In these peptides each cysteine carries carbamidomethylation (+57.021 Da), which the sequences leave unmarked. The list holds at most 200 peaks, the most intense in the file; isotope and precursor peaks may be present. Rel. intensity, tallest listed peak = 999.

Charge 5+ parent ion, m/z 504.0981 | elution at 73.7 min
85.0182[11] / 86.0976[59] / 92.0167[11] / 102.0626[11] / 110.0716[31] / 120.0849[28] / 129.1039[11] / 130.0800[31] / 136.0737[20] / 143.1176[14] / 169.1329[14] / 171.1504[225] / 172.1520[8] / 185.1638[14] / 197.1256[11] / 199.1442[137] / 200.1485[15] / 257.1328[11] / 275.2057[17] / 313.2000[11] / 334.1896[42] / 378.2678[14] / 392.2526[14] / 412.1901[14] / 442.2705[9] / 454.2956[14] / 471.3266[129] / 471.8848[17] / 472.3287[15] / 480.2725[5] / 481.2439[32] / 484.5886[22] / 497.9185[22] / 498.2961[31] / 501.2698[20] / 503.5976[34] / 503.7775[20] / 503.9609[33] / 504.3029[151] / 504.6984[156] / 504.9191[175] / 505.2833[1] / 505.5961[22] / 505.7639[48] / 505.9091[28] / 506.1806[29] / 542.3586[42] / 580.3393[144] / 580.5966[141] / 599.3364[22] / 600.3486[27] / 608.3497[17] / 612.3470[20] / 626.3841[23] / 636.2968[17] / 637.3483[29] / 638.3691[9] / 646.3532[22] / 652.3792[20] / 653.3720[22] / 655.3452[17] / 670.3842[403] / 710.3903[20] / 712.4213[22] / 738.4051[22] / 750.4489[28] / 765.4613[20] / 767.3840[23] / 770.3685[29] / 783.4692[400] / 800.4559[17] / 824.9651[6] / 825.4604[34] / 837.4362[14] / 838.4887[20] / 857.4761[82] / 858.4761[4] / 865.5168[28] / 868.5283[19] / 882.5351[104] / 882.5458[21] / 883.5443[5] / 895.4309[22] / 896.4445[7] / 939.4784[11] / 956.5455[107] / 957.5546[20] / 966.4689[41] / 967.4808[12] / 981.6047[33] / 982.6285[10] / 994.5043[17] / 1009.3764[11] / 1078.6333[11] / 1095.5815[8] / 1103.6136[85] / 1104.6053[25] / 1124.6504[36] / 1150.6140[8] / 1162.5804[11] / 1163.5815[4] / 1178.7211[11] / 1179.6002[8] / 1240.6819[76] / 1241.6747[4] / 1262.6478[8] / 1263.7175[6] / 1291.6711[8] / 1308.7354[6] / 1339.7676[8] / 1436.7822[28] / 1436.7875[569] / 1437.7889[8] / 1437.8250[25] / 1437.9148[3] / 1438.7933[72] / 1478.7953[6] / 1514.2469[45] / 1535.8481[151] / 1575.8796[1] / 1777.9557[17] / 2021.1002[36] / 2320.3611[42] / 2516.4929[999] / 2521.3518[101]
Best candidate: VVAGQKLTAIVPVHFVGEEAPVKK, almost certain, 99%
Modified residues: none
Formula: C117H194N30O31
Calculated monoisotopic mass: 2515.4526 Da
Intensity explained: 37%
Cleavages seen: 13 of 23
From protein: Large ribosomal subunit protein bL25 (rplY, A0A0D0RQ90)
Observed mass: 2515.454 Da
Marked peaks: 86.10 L/I immonium, 110.07 H immonium, 129.10 y1-H2O+, 171.15 a2+, 172.15 a2+ M+1, 199.14 b2+, 200.15 b2+ M+1, 275.21 y2+, 334.19 PVH internal, 454.30 y4-NH3+, 471.33 y4+, 472.33 y4+ M+1, 542.36 y5+, 637.35 PVHFVG internal, 670.38 y12++, 710.39 y13-NH3++, 800.46 y7+, 824.97 y15++, 857.48 y8+, 858.48 y8+ M+1, 868.53 b9+, 956.55 y9+, 957.55 y9+ M+1, 981.60 b10+, 1103.61 y10+, 1240.68 y11+, 1241.67 y11+ M+1, 1436.79 y13+, 1437.79 y13+ M+1, 1535.85 y14+

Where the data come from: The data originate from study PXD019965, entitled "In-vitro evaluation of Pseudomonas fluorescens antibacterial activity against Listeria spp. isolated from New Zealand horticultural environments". In terms of species, the sample is from Pseudomonas fluorescens. Sample conditions: material: cells; medium: BHI broth; time: 24 h growth; extract: whole-cell lysate, tryptic digest. Enzyme: trypsin. For these measurements the instrument was TripleTOF 6600.